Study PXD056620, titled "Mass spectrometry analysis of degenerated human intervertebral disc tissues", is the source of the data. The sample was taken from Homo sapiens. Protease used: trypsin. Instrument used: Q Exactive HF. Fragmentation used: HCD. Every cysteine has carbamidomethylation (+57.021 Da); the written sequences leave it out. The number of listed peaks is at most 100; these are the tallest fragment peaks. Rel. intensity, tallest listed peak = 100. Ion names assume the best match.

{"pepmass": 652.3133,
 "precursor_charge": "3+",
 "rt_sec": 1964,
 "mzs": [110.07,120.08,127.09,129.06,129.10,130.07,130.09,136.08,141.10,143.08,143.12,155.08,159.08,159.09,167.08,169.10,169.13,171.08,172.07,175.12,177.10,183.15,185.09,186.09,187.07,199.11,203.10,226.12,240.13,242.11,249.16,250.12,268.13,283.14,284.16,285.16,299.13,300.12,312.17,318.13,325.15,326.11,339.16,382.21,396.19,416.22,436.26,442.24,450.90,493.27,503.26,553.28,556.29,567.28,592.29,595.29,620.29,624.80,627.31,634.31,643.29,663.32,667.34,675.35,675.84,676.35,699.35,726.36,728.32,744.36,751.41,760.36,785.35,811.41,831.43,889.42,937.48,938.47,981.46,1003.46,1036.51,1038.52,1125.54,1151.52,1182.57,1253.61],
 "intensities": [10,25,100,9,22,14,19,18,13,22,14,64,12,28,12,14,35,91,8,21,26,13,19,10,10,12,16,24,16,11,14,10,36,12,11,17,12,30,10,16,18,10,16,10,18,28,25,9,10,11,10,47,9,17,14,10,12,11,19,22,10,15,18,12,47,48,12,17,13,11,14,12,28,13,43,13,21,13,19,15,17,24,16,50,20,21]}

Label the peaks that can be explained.
110.07 (imm(H)); 159.09 (imm(W)); 175.12 (y1); 185.09 (b2-H2O); 203.10 (b2); 226.12 (int PAG); 242.11 (int GSP); 300.12 (b3-H2O); 318.13 (b3); 416.22 (y4); 553.28 (y5); 627.31 (y13^2); 667.34 (y14-NH3^2); 675.84 (y14^2); 676.35 (y14^2 iso1); 726.36 (y15^2); 751.41 (y7); 937.48 (y9); 1038.52 (y10); 1125.54 (y11); 1182.57 (y12); 1253.61 (y13)

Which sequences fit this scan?
1. TTDWTPAGSTGQ(deam)VVHGSPR: 0.95

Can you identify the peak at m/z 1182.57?
At m/z 1182.57 the ion is y12, which denotes the last 12 residues (GSTGQVVHGSPR), charge 1+.

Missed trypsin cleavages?
It has none.

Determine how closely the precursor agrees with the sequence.
Error 0.0 ppm vs. calculated m/z 652.3133.

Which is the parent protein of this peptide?
Cartilage intermediate layer protein 1 (CILP, O75339), residues 96 to 114.